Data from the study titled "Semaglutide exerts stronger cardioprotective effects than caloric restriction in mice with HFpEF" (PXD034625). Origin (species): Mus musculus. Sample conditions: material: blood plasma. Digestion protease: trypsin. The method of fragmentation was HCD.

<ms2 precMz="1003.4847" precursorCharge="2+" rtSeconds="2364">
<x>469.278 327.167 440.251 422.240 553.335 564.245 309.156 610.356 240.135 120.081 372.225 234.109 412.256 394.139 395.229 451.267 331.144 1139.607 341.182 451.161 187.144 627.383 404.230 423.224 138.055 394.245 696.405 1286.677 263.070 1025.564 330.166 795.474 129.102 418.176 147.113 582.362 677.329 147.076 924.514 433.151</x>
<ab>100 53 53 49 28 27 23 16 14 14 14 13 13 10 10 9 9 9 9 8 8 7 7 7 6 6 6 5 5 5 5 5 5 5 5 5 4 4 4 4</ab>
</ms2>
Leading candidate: TLDM[+15.9949]ENFNTEVNIPPGAK 99%
PTMs: oxidation on M4 | Molecular formula: C86H136N22O31S | Error: +4.3 ppm | Intensity explained: 40% | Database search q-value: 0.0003 | Taxon: Mus musculus | Stretches of unproven order: T1-D3, M4-N6, P15-A17
Peak assignments: [(120.081, "immonium F"), (129.102, "y1-H2O"), (147.113, "y1"), (187.144, "a2"), (330.166, "b3"), (372.225, "y4"), (422.240, "int. NIPP"), (469.278, "y5"), (582.362, "y6"), (696.405, "y7"), (795.474, "y8"), (924.514, "y9"), (1025.564, "y10"), (1139.607, "y11"), (1286.677, "y12")]